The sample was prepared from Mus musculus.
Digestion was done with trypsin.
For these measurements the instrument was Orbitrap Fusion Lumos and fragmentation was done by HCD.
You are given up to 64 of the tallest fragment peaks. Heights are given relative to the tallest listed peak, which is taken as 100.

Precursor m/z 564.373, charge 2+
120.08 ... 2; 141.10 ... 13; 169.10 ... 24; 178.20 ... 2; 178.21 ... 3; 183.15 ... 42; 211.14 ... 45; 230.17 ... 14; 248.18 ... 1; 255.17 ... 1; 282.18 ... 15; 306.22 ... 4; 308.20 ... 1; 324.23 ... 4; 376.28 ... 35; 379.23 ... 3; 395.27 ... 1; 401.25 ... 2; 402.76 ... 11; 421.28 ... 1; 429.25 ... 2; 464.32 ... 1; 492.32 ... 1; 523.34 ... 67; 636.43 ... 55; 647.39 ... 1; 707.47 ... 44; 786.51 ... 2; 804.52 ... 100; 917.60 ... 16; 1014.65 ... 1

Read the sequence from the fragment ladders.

A neutral mass of 1126.731 Da follows from the precursor at m/z 564.373 with charge 2+.

y ions: C-terminus first, starting mass water plus a proton (19.018):
y1 376.28: +357.26 = K(+229.16)
y2 523.34: +147.06 = F
y3 636.43: +113.09 = L/I
y4 707.47: +71.04 = A
y5 804.52: +97.05 = P
y6 917.60: +113.08 = L/I
y7 1014.65: +97.05 = P
From the end of the y ladder to the whole peptide (MH+): 113.09 = L/I

b series, reading in from the N-terminus, initial value a proton (1.007):
b2 211.14: +210.13 = maybe L/I + P; order not shown
b3 324.23: +113.09 = L/I
b4 421.28: +97.05 = P
b5 492.32: +71.04 = A
MH+ minus water minus the last b ion: 617.41 = an open gap

This spectrum was matched to LPLPALFK[TMT6plex], which has a computed mass of 1126.732 Da. The masses do not tell L from I, so that choice is not read from the ladders.

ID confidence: confident, 99%
Interpreted peaks: 120.08 = F immonium | 141.10 = PA-CO internal | 169.10 = PA internal | 183.15 = a(2)+ | 211.14 = b(2)+ | 230.17 = whole tag | 282.18 = LPA internal | 306.22 = b(3)-H2O+ | 308.20 = PLP internal | 324.23 = b(3)+ | 376.28 = y(1)+ | 379.23 = PLPA internal | 395.27 = LPAL internal | 402.76 = y(5)++ | 421.28 = b(4)+ | 429.25 = PALF internal | 464.32 = a(5)+ | 492.32 = b(5)+ | 523.34 = y(2)+ | 636.43 = y(3)+ | 707.47 = y(4)+ | 804.52 = y(5)+ | 917.60 = y(6)+ | 1014.65 = y(7)+